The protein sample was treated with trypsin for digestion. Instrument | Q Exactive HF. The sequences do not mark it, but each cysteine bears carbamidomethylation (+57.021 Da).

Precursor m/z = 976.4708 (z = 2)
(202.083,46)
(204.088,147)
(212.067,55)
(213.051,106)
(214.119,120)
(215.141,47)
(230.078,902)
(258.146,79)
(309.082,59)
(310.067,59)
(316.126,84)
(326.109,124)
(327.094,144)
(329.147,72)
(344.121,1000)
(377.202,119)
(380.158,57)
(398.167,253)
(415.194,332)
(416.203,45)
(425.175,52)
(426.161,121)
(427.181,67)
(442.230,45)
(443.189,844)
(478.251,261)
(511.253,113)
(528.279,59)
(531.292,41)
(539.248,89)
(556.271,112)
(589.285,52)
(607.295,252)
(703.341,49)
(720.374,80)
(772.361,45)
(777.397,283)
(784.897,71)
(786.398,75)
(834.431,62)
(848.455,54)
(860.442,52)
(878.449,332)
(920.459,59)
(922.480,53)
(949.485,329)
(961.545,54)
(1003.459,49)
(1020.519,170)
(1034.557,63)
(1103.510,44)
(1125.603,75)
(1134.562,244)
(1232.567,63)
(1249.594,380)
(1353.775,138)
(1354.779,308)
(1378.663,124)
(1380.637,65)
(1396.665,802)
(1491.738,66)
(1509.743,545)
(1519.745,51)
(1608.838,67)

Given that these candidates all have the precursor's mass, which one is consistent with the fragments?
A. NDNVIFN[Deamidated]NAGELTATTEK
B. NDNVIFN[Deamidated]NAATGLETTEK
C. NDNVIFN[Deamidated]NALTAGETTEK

Option B: NDNVIFN[Deamidated]NAATGLETTEK. Series b and y, matched ions: 15 for A, 19 for B and 16 for C.

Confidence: secure, 98%
Fragment annotation: b3+ = 344.121 | b2+ = 230.078 | b4+ = 443.189 | y13+ = 1396.665 | y14+ = 1509.743 | y12+ = 1249.594 | a4+ = 415.194 | y8+ = 878.449 | y9+ = 949.485 | y7+ = 777.397 | y4+ = 478.251 | y5+ = 607.295 | y11+ = 1134.562 | y10+ = 1020.519 | b3-NH3+ = 327.094 | b3-H2O+ = 326.109 | y13-H2O+ = 1378.663 | b4-NH3+ = 426.161 | internal-NV = 214.119 | y3+ = 377.202 | b5+ = 556.271 | b2-NH3+ = 213.051 | b5-NH3+ = 539.248 | a3+ = 316.126 | y6+ = 720.374 | y2-H2O+ = 258.146 | internal-DNV = 329.147 | y14-H2O+ = 1491.738 | b12+ = 1232.567 | a5+ = 528.279 | b2-H2O+ = 212.067 | y8-H2O+ = 860.442 | b4-H2O+ = 425.175 | y5-H2O+ = 589.285 | b9+ = 1003.459 | b6+ = 703.341 | a2+ = 202.083 | internal-DNVI = 442.230